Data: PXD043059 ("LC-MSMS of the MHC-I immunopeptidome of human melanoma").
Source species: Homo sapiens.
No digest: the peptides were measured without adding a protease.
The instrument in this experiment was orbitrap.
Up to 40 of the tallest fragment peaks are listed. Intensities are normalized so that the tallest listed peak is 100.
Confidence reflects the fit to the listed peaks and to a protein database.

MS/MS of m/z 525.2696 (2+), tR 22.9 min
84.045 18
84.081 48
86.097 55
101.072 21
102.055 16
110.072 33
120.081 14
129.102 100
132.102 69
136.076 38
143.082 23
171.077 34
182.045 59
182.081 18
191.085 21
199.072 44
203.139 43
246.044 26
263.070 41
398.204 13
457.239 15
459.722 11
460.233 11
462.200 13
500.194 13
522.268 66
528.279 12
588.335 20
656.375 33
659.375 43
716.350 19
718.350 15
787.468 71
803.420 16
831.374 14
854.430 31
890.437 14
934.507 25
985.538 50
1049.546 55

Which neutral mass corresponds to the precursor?
1048.525 Da. Working: subtract the proton mass 1.00728 from the m/z, then multiply by 2.

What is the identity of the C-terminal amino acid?
Leucine or isoleucine, symbol L/I.

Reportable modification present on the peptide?
Yes. To be listed: oxidation on M2.

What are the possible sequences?
DM[Oxidation]KAKQEAL (very high)

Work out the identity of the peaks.
immonium E-H2O = 84.045, immonium K-NH3 = 84.081, immonium L/I = 86.097, immonium Q = 101.072, immonium E = 102.055, y1 = 132.102, b2-CH4SO = 199.072, y2 = 203.139, b2 = 263.070, b4-CH4SO = 398.204, internal-AKQE = 457.239, b8 2+ = 459.722, b4 = 462.200, y5 = 588.335, y6 = 659.375, b6 = 718.350, y7 = 787.468, y8 = 934.507

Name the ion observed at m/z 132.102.
At m/z 132.102 the ion is y1, which denotes the last residue (L), charge 1+.

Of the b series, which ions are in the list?
b2, b4, b6 and b8.

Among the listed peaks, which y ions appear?
y1, y2, y5, y6, y7 and y8.